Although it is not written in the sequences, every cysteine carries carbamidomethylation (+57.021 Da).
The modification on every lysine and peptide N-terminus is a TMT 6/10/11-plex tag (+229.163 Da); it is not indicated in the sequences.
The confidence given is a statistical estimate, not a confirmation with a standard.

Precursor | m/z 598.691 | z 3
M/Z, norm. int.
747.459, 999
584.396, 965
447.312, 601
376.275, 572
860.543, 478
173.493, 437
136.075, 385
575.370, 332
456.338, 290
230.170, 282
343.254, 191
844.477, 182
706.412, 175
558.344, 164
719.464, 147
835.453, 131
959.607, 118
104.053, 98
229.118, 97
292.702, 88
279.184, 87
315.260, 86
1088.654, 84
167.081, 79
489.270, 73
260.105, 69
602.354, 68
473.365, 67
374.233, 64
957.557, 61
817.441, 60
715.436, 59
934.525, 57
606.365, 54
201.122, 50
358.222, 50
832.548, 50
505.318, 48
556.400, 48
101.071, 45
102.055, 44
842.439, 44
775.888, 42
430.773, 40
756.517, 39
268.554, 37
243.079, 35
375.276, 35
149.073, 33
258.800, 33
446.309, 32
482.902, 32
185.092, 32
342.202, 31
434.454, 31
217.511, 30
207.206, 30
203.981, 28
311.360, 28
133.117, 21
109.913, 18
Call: IIQYIVEMQAK
Posterior probability: 99%
Modifications: only the fixed ones
Intensity explained: 77%
Cleavages seen: 10 of 10
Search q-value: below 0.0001
Measured neutral mass: 1793.051 Da
Peak annotations:
y1: 376.275
y2: 447.312
y3: 575.370
y4: 706.412
y5: 835.453
y6: 934.525
b1: 343.254
b2: 456.338
b3: 584.396
b4: 747.459
b5: 860.543
b6: 959.607
b7: 1088.654
y3-NH3: 558.344
y5-H2O: 817.441
a1: 315.260
a3: 556.400
a4: 719.464
a5: 832.548
VE-CO internal: 201.122
VE internal: 229.118
MQ internal: 260.105
IVE internal: 342.202
Q immonium: 101.071
E immonium: 102.055
M immonium: 104.053
Y immonium: 136.075
cleaved tag: 230.170

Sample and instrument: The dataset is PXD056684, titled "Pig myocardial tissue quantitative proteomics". The analysed material came from Sus scrofa domesticus. Sample details: strain: Large White; material: myocardial tissue. Digestion was done with trypsin. Instrument: Orbitrap Fusion, HCD.